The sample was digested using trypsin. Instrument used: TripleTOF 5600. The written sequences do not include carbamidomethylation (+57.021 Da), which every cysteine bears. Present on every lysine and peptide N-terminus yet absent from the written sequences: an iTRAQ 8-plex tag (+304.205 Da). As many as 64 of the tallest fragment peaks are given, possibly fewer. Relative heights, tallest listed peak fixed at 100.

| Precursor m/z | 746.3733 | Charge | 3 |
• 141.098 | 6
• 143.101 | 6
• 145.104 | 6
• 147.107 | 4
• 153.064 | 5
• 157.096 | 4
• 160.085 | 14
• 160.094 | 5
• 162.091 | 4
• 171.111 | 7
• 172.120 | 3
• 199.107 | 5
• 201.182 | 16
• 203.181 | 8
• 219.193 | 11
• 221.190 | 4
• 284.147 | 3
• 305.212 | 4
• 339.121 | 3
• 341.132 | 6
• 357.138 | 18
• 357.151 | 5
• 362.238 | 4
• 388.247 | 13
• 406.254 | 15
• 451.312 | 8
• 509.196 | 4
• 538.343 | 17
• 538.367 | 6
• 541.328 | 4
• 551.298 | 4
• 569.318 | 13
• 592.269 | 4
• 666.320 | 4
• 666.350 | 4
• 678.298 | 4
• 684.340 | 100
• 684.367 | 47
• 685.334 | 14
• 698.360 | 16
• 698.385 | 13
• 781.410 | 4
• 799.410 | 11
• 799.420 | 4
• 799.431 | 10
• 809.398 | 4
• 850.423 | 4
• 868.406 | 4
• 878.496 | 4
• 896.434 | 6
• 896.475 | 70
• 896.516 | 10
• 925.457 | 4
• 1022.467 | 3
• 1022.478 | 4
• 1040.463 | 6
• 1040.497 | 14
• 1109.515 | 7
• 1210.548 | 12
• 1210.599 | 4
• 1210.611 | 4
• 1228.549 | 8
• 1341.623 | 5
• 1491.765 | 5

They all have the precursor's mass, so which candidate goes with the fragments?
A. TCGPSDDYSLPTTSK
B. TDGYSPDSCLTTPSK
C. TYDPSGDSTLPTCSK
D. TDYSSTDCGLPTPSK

Candidate C: TYDPSGDSTLPTCSK.

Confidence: 99%
Peak assignments: 684.340 -> b3, 896.475 -> y5, 357.138 -> internal-DPSG, 538.343 -> y2, 406.254 -> b1, 1040.497 -> b7, 685.334 -> y10^2, 698.385 -> y3, 569.318 -> b2, 1210.548 -> b9-H2O, 799.431 -> y4, 451.312 -> y1, 1228.549 -> b9, 1109.515 -> b8-H2O, 171.111 -> internal-PT-CO, 199.107 -> internal-PT, 1341.623 -> b10, 551.298 -> b2-H2O, 305.212 -> whole tag, 850.423 -> b5-H2O, 666.350 -> b3-H2O, 781.410 -> b4, 541.328 -> a2, 925.457 -> b6, 1022.478 -> b7-H2O